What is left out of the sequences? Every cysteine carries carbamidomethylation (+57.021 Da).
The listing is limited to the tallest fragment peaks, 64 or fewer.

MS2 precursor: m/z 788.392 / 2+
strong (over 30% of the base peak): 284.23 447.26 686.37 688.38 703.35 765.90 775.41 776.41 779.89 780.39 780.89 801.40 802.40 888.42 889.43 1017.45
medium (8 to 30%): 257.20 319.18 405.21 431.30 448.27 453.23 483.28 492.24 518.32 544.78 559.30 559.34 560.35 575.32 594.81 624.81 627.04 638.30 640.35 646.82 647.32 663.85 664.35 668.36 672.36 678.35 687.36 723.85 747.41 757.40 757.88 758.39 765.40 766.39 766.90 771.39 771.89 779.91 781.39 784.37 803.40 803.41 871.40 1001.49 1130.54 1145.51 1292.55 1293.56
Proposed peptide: GLLFQESPEQKNW
Posterior probability: 99%
Competing matches: -
Modifications: none
Formula: C72H106N18O22
Theoretical neutral mass: 1574.7729 Da
Share of listed intensity explained: 54%
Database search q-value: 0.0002
From protein: Band 4.1-like protein 2 (EPB41L2, O43491)
Taxon: Homo sapiens
Neutral mass: 1574.769 Da
Matched peaks: 319.18 (y2), 447.26 (y3), 575.32 (y4), 801.40 (y6), 888.42 (y7), 1017.45 (y8), 1145.51 (y9), 1292.55 (y10), 646.82 (y10++), 703.35 (y11++), 284.23 (b3), 431.30 (b4), 559.34 (b5), 688.38 (b6), 775.41 (b7), 1001.49 (b9), 784.37 (y6-NH3), 871.40 (y7-NH3), 757.40 (b7-H2O), 747.41 (a7), 686.37 (b12++ or y5-H2O), 448.27 (y3 M+1), 802.40 (y6 M+1), 889.43 (y7 M+1), 1293.56 (y10 M+1)

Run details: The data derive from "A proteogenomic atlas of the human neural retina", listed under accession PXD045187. Organism of origin: Homo sapiens. Retina homogenised, reduced/alkylated, in-solution digestion with trypsin, chymotrypsin or LysC+AspN; Evosep One C18 (30 samples/day), timsTOF Pro 2, positive mode dda-PASEF. Recorded for this sample: material: neural retina; clinical group: healthy (no visual impairment). The protease here was chymotrypsin. Analysis was carried out on timsTOF Pro 2. The fragment scans are low resolution (about ±0.5 m/z).